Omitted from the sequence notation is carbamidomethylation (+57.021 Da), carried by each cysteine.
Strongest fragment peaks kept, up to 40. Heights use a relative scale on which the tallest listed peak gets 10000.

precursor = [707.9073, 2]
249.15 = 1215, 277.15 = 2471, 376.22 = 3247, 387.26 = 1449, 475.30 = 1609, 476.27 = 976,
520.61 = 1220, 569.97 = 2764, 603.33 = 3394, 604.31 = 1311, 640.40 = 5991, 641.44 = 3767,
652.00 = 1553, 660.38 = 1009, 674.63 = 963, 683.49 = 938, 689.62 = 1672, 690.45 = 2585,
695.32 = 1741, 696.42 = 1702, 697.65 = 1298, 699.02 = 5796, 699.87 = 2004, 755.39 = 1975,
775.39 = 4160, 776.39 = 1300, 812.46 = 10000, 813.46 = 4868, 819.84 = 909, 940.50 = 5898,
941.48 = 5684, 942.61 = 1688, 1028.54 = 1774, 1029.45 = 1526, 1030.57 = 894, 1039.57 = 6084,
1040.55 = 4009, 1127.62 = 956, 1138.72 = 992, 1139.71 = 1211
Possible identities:
* YLVVQGDPGVVIR - firm
Modified residues: none | Monoisotopic mass: 1413.7980 Da | Error: +1.4 ppm | Explained intensity: 70% | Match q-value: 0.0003 | From protein: Profilin (KP509_06G066200, Q8L8C7) | Protein positions: 74-86 | Observed mass: 1413.800 Da | Residues the ladder does not order: Y1-L2, P8-V10, I12-R13
Fragment assignments: y3 (387.26), y6 (640.40), y7 (755.39), y8 (812.46), y9 (940.50), y10 (1039.57), y10^2 (520.61), y11 (1138.72), y11^2 (569.97), b2 (277.15), b3 (376.22), b4 (475.30), b5 (603.33), b6 (660.38), b7 (775.39), b10 (1028.54), b11 (1127.62), a2 (249.15), precursor-H2O^2 (699.02), b5 isotope (604.31), b7 isotope (776.39), y8 isotope (813.46), y10 isotope (1040.55)

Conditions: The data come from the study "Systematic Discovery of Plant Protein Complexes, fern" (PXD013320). Organism(s): Ceratopteris richardii. The sample: run type: fraction series; material: frond extract; extract: native extract, size exclusion chromatography. Proteins were proteolysed with trypsin. These spectra were measured on Orbitrap Fusion. Expect fragment mass errors of up to 0.5 m/z.